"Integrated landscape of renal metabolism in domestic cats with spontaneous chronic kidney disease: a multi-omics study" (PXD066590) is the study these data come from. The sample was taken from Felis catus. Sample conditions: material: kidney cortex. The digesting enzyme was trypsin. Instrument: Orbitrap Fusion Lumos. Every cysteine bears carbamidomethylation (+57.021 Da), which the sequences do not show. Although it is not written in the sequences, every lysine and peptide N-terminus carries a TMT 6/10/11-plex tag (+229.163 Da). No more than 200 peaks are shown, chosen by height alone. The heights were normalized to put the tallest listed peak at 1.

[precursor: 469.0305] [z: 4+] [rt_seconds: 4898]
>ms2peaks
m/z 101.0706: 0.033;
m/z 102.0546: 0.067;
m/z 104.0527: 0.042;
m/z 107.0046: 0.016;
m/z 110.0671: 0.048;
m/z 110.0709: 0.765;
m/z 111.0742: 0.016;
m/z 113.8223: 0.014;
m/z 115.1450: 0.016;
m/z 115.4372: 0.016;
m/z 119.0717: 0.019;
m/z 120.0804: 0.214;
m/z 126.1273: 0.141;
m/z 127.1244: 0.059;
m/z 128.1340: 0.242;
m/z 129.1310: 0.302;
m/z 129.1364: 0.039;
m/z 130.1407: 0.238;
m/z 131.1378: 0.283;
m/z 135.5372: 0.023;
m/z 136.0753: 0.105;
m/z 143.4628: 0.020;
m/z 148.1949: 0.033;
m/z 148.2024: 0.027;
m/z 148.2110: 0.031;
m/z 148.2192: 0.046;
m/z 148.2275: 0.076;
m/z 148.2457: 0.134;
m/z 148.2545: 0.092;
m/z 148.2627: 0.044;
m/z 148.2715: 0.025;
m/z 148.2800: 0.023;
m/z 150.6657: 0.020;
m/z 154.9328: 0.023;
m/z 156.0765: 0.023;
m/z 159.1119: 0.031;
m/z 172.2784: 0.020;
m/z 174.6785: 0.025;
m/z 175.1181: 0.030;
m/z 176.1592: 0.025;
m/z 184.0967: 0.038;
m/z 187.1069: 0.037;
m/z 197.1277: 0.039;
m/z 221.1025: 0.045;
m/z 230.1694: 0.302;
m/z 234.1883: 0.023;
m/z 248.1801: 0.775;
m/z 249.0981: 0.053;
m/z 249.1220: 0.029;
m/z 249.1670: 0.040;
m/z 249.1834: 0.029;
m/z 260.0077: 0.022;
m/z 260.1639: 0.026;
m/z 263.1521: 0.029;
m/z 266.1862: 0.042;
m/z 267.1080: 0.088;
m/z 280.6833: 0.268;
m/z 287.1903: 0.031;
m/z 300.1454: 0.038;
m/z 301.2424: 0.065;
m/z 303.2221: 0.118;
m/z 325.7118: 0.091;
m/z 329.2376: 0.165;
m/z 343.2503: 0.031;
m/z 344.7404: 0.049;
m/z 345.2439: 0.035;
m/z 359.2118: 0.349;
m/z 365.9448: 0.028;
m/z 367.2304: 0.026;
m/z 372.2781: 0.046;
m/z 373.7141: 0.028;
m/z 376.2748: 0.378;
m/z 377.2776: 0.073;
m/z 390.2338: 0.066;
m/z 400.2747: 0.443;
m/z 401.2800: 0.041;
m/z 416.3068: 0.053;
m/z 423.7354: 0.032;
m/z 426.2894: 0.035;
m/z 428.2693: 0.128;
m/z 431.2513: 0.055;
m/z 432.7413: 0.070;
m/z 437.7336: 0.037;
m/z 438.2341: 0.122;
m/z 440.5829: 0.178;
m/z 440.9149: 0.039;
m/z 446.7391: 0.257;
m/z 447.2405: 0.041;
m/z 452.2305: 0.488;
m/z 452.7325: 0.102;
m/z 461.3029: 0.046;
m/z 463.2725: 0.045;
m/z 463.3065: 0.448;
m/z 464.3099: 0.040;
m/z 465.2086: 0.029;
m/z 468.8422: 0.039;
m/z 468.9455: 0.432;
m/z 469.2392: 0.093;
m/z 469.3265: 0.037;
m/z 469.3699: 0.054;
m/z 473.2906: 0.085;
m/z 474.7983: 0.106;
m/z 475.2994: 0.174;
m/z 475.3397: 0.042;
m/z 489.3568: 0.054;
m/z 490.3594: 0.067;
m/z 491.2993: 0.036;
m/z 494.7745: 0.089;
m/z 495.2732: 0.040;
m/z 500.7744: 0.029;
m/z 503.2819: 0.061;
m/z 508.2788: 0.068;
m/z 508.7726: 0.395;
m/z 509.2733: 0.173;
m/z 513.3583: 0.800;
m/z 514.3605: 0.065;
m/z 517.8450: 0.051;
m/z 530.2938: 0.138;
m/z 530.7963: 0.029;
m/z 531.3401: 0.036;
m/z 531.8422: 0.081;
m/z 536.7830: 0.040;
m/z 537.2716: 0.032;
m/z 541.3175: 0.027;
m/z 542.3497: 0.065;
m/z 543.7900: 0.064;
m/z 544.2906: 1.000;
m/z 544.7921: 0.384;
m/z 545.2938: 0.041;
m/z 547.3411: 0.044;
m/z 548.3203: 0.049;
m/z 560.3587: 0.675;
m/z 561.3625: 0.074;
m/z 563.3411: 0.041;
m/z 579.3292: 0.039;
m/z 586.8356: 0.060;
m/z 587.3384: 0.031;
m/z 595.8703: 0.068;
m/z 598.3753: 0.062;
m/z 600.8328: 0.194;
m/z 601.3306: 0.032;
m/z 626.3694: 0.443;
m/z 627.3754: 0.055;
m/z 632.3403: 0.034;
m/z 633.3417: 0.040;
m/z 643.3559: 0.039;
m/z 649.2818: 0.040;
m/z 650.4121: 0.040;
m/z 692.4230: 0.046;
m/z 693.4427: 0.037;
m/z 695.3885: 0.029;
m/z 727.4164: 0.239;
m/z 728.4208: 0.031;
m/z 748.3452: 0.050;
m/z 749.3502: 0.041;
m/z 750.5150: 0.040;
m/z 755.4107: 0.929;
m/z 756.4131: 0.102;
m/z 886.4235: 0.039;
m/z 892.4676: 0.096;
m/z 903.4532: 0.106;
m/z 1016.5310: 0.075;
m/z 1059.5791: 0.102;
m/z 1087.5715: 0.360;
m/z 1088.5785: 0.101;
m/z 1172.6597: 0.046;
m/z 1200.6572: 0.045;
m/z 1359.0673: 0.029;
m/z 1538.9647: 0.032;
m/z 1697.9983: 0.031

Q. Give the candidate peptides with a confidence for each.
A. RVCEEIAIIPSK
Chance of being right: 98%

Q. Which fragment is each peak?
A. 376.2748 is y1, 463.3065 is y2, 560.3587 is y3, 280.6833 is y3^2+, 903.4532 is b5, 452.2305 is b5^2+, 1016.5310 is b6, 508.7726 is b6^2+, 1087.5715 is b7, 544.2906 is b7^2+, 1200.6572 is b8, 600.8328 is b8^2+, 542.3497 is y3-H2O, 886.4235 is b5-NH3, 1059.5791 is a7, 1172.6597 is a8, 102.0546 is imm E, 230.1694 is tag ion, 126.1273 is tag reporter, 127.1244 is tag reporter, 128.1340 is tag reporter, 129.1310 is tag reporter, 129.1364 is tag reporter, 130.1407 is tag reporter, 131.1378 is tag reporter, 377.2776 is y1 13C, 452.7325 is b5^2+ 13C, 464.3099 is y2 13C, 509.2733 is b6^2+ 13C, 544.7921 is b7^2+ 13C, 545.2938 is b7^2+ 13C2, 561.3625 is y3 13C, 601.3306 is b8^2+ 13C, 1088.5785 is b7 13C

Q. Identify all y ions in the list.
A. y1, y2 and y3.

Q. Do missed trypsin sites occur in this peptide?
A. Yes, 1: after R1.